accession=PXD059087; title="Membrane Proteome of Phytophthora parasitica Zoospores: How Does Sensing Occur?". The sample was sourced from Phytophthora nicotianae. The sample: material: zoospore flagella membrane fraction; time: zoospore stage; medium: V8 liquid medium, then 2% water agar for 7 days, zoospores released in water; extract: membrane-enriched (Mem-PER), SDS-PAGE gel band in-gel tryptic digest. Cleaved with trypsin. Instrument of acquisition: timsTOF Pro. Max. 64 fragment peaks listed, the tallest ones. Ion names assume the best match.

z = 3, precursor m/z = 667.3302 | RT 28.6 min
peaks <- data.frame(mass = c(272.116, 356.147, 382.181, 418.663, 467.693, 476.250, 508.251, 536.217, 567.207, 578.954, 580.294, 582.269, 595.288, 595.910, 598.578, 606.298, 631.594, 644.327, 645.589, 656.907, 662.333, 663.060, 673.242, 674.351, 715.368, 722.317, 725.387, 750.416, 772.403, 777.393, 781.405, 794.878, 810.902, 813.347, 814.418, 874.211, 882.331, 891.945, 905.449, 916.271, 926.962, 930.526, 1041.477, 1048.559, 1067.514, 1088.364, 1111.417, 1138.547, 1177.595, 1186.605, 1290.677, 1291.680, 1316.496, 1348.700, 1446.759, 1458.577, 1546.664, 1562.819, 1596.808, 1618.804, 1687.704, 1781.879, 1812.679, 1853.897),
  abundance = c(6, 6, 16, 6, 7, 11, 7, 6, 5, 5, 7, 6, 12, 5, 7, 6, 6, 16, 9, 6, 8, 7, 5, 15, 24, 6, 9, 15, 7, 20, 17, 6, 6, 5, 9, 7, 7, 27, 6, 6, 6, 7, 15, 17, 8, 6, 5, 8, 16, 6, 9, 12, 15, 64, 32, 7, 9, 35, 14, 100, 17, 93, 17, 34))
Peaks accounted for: 382.18: b3; 476.25: y9++; 536.22: b5-H2O; 580.29: y11-H2O++; 644.33: y6; 674.35: y13++; 715.37: y7; 772.40: y15-H2O++; 781.41: y15++; 814.42: y8; 926.96: y18++; 1048.56: y10; 1177.60: y11; 1290.68: y12; 1291.68: y12 isotope; 1446.76: y14; 1618.80: y16; 1781.88: y17; 1853.90: b18
Candidates, best first:
1. FAYGDVGLEPHVAPGDDIK (confidence 99%)
PTMs: none
Formula: C91H134N22O29
Intensity explained: 49%
Bonds covered: 14 of 18
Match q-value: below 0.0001